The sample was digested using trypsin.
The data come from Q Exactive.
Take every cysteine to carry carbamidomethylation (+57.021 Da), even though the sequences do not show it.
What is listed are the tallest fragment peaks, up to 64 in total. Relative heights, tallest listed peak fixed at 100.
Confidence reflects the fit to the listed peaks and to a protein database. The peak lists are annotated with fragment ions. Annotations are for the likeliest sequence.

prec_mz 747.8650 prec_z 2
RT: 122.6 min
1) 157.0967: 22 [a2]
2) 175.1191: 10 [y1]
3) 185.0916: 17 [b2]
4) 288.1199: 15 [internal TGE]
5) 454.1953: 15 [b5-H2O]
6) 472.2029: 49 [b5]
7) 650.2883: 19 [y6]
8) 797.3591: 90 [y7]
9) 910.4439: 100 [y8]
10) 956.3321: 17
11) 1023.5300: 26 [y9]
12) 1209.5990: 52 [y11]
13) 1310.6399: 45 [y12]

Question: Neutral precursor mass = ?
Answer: Neutral mass: 1493.715 Da; formula: (m/z − 1.00728) × 2.

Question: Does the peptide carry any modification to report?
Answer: No modifications to list.

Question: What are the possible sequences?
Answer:
  SPTGEIIFGGETMR [almost certain, 99%]

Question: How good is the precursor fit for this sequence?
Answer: The calculated m/z comes out at 747.8665, for an error of -2.0 ppm.

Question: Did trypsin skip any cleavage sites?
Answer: None were missed.

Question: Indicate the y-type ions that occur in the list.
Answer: y1, y6, y7, y8, y9, y11 and y12.